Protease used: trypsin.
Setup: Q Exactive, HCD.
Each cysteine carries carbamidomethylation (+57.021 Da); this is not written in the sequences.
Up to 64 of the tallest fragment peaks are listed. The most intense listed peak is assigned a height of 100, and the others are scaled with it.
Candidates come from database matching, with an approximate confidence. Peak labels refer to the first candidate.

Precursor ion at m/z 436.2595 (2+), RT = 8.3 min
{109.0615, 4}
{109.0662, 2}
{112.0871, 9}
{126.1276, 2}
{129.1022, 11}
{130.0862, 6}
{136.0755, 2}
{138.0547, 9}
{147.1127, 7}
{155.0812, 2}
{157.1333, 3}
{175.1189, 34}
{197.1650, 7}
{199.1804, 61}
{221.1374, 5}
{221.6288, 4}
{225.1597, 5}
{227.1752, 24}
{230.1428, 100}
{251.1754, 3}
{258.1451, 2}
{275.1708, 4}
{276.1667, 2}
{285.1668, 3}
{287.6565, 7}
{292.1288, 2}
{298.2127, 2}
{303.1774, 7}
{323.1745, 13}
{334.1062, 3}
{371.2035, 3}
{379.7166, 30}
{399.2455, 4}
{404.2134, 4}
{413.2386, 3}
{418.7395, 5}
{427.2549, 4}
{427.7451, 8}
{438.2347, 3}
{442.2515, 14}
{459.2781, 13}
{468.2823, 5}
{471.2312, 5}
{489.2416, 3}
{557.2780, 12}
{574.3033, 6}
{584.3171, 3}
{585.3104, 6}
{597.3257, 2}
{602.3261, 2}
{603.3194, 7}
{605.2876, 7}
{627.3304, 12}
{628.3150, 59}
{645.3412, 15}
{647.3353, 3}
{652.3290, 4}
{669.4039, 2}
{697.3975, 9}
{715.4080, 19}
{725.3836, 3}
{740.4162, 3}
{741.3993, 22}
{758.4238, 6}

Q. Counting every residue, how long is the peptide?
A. A total of 7 residues.

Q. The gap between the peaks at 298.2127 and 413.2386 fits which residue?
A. The gap equals 115.0259 and corresponds to aspartate (D), which has a residue mass of 115.0269.

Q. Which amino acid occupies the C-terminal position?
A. R = arginine.

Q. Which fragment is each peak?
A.
175.1189: y1+ +R
459.2781: y3+ +QR
574.3033: y4+ +D
287.6565: y4++
645.3412: y5+ +A
323.1745: y5++
758.4238: y6+ +L
379.7166: y6++
227.1752: b2+ +LL
298.2127: b3+ +A
413.2386: b4+ +D
697.3975: b6+ +QR
442.2515: y3-NH3+
557.2780: y4-NH3+
627.3304: y5-H2O+
628.3150: y5-NH3+
740.4162: y6-H2O+
741.3993: y6-NH3+
371.2035: y6-NH3++
199.1804: a2+
669.4039: a6+
427.2549: precursor-H2O++
427.7451: precursor-NH3++
285.1668: internal-QR
471.2312: internal-ADQR
112.0871: imm R-NH3

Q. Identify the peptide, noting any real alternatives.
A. LLADQRR
Conf.: 95%